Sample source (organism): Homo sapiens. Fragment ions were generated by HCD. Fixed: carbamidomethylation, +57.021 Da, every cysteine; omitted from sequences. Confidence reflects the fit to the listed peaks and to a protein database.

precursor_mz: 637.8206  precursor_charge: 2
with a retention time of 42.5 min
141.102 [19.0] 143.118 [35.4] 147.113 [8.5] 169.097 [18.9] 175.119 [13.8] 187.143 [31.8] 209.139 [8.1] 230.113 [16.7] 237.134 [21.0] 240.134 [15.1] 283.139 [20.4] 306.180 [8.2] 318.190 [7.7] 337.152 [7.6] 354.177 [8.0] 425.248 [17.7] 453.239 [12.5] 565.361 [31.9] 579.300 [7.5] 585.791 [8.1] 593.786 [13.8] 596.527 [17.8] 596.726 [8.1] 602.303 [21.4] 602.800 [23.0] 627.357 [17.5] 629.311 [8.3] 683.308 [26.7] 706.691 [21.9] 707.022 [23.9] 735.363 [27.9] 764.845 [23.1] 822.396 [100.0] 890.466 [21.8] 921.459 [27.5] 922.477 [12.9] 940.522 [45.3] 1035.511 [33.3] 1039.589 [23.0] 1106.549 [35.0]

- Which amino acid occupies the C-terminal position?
  Arginine (R).

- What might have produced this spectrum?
  APANVSSSDLTGR (confidence 99%)

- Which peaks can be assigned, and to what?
  a(2) 141.102, b(2) 169.097, y(1) 175.119, b(3) 240.134, internal PAN 283.139, b(4)-NH3 337.152, b(4) 354.177, y(12)-NH3++ 593.786, y(12)++ 602.303, y(12)++ 13C 602.800, prec-NH3++ 629.311, y(7) 735.363, y(8) 822.396, y(9) 921.459, y(10) 1035.511, y(11) 1106.549